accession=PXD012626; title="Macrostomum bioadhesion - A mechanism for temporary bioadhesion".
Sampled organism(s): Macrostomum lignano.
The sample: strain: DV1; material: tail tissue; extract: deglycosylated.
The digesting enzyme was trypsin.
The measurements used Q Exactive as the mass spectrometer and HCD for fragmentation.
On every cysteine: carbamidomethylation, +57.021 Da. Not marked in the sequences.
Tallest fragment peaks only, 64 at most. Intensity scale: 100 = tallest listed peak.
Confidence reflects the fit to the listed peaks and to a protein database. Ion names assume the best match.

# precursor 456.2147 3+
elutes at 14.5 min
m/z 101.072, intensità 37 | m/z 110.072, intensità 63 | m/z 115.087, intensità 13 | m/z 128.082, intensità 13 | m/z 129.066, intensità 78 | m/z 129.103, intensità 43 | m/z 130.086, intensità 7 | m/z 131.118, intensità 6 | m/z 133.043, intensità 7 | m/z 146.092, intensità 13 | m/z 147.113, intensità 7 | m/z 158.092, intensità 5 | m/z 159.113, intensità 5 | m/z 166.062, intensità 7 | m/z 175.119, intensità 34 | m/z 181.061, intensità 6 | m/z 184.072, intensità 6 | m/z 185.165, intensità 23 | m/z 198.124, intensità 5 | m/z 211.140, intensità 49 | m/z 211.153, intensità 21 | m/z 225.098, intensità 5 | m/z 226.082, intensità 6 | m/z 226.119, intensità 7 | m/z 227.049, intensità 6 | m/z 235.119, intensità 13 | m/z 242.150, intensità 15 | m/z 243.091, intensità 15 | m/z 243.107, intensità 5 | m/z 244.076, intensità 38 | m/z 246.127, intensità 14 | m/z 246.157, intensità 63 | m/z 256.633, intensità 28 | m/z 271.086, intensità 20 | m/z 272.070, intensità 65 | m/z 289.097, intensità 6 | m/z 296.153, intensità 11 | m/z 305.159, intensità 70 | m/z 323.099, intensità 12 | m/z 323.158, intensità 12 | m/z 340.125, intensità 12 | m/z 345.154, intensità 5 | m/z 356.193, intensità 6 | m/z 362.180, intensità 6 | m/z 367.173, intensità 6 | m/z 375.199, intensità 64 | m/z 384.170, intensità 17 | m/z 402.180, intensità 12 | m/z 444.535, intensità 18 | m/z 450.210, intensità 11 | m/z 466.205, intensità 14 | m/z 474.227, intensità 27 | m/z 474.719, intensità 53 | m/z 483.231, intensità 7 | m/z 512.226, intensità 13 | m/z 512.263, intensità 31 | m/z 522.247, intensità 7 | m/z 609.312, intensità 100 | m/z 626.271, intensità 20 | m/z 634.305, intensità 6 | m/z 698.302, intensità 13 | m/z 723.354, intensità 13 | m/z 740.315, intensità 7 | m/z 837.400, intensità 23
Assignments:
a(1): 101.07
imm(H): 110.07
imm(C(cam)): 133.04
y(1)-NH3: 158.09
y(1): 175.12
internal-PH: 235.12
internal-IQ: 242.15
internal-QN: 243.11
y(2): 246.16
y(4)++: 256.63
b(2)-H2O: 271.09
b(2)-NH3: 272.07
b(2): 289.10
y(5)-H2O++: 296.15
y(5)++: 305.16
internal-IQN: 356.19
y(6)++: 362.18
y(3): 375.20
b(3)-H2O: 384.17
b(3): 402.18
precursor-H2O+++: 450.21
y(8)-H2O++: 474.23
y(8)-NH3++: 474.72
y(8)++: 483.23
b(4)-H2O: 512.23
y(4): 512.26
y(5): 609.31
b(5)-H2O: 626.27
y(6): 723.35
b(6)-H2O: 740.32
y(7): 837.40
Hits:
1. QCIQNNPHEAR 99%
PTMs: only the fixed ones
Formula: C54H87N21O19S
Monoisotopic mass: 1365.6208 Da
Cleavages seen: 9 of 10
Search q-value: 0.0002
Residues whose order the peaks leave open: Q1-C2